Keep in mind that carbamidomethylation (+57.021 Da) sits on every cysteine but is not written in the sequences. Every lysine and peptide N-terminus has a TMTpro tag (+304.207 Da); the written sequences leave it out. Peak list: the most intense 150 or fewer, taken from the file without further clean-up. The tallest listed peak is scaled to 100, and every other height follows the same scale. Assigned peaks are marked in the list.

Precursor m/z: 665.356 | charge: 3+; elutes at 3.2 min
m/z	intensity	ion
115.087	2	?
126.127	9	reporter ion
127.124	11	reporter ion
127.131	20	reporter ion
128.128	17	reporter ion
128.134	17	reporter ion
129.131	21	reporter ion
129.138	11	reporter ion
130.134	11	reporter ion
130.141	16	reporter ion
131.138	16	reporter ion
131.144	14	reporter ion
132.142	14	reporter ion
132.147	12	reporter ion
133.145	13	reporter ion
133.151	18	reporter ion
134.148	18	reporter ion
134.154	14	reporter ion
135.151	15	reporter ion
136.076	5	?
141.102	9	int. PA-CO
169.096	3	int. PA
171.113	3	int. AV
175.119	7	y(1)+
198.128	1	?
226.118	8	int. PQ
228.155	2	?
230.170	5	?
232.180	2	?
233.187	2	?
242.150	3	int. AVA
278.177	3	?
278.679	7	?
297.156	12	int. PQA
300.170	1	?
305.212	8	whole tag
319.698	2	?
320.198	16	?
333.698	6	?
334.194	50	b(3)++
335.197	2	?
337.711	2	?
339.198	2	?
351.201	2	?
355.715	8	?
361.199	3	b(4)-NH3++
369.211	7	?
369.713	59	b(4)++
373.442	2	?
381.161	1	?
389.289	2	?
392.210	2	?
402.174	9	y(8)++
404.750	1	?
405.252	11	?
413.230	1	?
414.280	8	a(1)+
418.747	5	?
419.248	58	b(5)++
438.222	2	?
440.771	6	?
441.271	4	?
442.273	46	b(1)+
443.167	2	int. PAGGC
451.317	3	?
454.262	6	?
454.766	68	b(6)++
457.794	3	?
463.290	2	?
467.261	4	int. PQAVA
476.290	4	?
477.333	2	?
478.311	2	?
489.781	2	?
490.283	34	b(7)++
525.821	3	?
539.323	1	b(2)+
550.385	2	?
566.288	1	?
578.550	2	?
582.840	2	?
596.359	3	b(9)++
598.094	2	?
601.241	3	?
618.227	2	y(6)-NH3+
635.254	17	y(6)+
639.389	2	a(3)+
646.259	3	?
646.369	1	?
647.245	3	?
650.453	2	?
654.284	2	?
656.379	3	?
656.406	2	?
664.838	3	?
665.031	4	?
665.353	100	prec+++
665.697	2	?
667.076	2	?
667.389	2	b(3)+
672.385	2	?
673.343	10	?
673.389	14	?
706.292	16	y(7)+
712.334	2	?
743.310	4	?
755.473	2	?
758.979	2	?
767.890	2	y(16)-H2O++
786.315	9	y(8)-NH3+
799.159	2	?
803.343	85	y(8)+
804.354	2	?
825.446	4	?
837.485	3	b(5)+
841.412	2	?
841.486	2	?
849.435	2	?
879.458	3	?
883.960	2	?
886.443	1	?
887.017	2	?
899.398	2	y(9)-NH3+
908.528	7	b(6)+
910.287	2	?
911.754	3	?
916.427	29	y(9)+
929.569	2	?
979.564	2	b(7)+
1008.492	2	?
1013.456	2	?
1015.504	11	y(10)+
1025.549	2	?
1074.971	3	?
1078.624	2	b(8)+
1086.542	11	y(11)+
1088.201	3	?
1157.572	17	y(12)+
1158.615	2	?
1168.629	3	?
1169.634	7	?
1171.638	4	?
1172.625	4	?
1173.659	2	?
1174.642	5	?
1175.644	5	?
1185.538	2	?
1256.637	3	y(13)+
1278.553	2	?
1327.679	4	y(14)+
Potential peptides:
* HPQAVAAVLPAGGCGER (0.99)
PTMs: only the fixed ones
Chemical formula: C79[13C]7H141N25[15N]2O25S
Monoisotopic mass: 1993.0488 Da
Explained intensity: 77%
Bonds covered: 12 of 16
From protein: D-ribitol-5-phosphate cytidylyltransferase (CRPPA, A4D126)
Organism: Homo sapiens
Order not shown by the fragments: G12-E16

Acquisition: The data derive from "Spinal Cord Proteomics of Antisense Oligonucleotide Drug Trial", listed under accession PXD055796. Origin (species): Homo sapiens. Cleaved with trypsin. Fragmentation: HCD; instrument: Orbitrap Astral.